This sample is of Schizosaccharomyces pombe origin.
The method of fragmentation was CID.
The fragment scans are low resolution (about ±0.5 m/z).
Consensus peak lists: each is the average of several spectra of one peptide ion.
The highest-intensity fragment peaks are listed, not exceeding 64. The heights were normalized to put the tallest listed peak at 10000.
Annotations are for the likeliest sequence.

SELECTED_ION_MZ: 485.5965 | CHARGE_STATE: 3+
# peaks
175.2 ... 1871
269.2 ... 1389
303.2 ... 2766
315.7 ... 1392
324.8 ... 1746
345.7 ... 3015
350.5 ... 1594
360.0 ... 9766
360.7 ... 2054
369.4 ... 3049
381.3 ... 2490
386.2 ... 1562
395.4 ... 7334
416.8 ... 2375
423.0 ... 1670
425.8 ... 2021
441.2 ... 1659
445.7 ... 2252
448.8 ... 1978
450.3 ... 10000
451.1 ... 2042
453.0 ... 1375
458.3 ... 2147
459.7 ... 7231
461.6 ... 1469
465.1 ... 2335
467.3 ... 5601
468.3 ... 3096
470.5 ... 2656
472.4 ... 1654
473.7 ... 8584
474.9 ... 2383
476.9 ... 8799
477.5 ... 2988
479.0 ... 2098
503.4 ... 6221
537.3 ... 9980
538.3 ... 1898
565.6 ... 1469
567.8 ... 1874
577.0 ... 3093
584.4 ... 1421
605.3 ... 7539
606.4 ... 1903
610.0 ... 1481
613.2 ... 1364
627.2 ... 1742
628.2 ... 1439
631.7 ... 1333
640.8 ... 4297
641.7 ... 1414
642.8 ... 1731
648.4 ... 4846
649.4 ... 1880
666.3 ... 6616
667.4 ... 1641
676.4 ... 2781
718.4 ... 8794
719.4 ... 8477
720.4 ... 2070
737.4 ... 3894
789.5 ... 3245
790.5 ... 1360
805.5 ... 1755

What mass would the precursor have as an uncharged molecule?
The calculation (m/z − 1.00728) × 3 returns 1453.768 Da.

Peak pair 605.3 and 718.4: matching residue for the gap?
A residue mass of 113.1, that of leucine or isoleucine (L/I), matches the observed gap of 113.1.

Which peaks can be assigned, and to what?
175.2: y1, 303.2: y2, 450.3: y3, 537.3: y4, 269.2: y4^2, 666.3: y5, 737.4: y6, 369.4: y6^2, 425.8: y7^2, 642.8: y11^2, 605.3: b6, 718.4: b7, 360.0: b7^2, 789.5: b8, 395.4: b8^2, 459.7: b9^2, 503.4: b10^2, 577.0: b11^2, 640.8: b12^2, 451.1: y3+i, 538.3: y4+i, 606.4: b6+i, 667.4: y5+i, 790.5: b8+i

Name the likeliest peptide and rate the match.
1. GIHPTVIAESFQR - 99%

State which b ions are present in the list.
b6, b7, b8, b9, b10, b11 and b12.